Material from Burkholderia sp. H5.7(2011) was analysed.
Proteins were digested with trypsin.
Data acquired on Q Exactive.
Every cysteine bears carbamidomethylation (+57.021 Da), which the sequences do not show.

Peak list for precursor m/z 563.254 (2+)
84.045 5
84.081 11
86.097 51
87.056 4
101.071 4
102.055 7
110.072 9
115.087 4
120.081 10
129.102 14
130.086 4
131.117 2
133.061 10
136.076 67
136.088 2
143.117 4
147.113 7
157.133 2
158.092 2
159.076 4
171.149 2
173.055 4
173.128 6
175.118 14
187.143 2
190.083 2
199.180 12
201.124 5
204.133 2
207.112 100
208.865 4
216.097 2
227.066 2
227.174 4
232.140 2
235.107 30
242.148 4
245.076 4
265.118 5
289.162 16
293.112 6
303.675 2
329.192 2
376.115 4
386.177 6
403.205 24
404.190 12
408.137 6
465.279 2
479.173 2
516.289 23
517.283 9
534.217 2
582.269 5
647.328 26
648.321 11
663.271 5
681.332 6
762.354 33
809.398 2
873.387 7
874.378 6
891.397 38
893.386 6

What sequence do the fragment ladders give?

Precursor m/z 563.254, charge 2+, neutral mass 1124.493 Da.

Take water plus a proton (19.018) as the start and read the y series from the C-terminus:
y1 175.118: +156.100 = R
y2 232.140: +57.022 = G
y3 289.162: +57.022 = G
y4 403.205: +114.043 = N
y5 516.289: +113.084 = L/I
y6 647.328: +131.039 = M
y7 762.354: +115.026 = D
y8 891.397: +129.043 = E
Gap from the last y ion to MH+: 234.10 = a gap consistent with A + Y, or F + S, or H + P

b series, reading in from the N-terminus, initial value a proton (1.007):
b2 235.107: +234.100 = a gap consistent with A + Y, or F + S, or H + P
b4 479.173: +244.066 = a gap consistent with D + E

Together the steps give {234.100}EDMLNGGR, with each open stretch written as its mass. Any L could be I.

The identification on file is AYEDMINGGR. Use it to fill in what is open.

234.100 Da is AY, whose residues add up to 234.100.
Peptide mass: 1124.492 Da (calculated).

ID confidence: confident
Peak annotations: imm(E-H2O) at 84.045, imm(L/I) at 86.097, imm(N) at 87.056, imm(E) at 102.055, imm(Y) at 136.076, y1-NH3 at 158.092, y1 at 175.118, a2 at 207.112, ED-H2O internal at 227.066, y2 at 232.140, b2 at 235.107, ED internal at 245.076, YE-CO internal at 265.118, y3 at 289.162, YE internal at 293.112, EDM internal at 376.115, y4-NH3 at 386.177, y4 at 403.205, YED internal at 408.137, b4 at 479.173, y5 at 516.289, y6 at 647.328, y7 at 762.354, y8-H2O at 873.387, y8-NH3 at 874.378, y8 at 891.397